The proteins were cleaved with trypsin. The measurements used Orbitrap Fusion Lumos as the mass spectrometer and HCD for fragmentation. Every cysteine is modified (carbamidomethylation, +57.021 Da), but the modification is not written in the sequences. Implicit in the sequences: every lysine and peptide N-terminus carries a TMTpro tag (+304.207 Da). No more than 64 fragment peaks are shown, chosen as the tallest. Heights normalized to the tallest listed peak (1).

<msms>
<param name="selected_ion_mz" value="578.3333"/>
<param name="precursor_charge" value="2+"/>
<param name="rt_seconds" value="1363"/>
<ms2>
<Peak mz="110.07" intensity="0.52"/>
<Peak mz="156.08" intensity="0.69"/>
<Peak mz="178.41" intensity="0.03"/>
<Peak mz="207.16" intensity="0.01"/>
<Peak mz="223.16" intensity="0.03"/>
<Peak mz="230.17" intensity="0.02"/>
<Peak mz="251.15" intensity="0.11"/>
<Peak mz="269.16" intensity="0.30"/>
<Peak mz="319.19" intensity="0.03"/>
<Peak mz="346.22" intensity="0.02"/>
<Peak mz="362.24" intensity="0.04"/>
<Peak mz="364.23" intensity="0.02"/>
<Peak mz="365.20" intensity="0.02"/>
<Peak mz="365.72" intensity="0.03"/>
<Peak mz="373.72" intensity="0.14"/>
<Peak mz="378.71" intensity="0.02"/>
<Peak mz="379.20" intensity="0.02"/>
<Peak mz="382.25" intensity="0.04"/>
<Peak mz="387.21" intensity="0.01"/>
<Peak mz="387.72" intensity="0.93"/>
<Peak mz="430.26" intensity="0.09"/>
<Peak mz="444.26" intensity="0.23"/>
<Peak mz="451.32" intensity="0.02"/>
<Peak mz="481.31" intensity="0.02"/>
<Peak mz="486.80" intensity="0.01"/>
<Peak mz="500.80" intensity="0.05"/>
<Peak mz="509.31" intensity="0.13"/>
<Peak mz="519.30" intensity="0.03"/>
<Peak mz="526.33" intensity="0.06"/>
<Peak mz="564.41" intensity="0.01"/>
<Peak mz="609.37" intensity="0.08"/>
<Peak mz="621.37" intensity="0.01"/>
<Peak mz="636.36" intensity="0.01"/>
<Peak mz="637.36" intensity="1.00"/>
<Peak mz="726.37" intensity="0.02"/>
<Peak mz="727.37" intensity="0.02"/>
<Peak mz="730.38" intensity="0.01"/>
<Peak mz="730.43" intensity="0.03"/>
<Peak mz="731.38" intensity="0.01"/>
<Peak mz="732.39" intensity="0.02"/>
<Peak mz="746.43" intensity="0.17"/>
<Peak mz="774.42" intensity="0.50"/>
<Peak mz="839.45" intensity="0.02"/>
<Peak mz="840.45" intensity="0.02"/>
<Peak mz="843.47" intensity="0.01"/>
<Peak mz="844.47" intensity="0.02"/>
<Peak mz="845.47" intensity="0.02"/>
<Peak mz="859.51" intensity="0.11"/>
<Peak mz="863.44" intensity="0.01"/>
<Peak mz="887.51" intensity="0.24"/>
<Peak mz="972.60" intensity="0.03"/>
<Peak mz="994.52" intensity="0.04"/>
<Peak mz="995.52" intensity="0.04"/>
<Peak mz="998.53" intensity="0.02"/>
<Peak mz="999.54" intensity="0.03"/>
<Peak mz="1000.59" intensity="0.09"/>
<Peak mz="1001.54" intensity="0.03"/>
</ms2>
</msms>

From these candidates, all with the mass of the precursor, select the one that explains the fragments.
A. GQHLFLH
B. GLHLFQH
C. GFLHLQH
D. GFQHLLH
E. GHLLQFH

(D)
Matched b and y ions stand at 7 for A, 4 for B, 5 for C, 13 for D and 4 for E.

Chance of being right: 99%
Assignments: 156.08: y1+; 269.16: y2+; 382.25: y3+; 519.30: y4+; 362.24: b1+; 509.31: b2+; 637.36: b3+; 774.42: b4+; 387.72: b4++; 887.51: b5+; 444.26: b5++; 1000.59: b6+; 500.80: b6++; 251.15: y2-H2O+; 364.23: y3-H2O+; 378.71: b4-H2O++; 379.20: b4-NH3++; 481.31: a2+; 609.37: a3+; 746.43: a4+; 859.51: a5+; 972.60: a6+; 110.07: Imm-H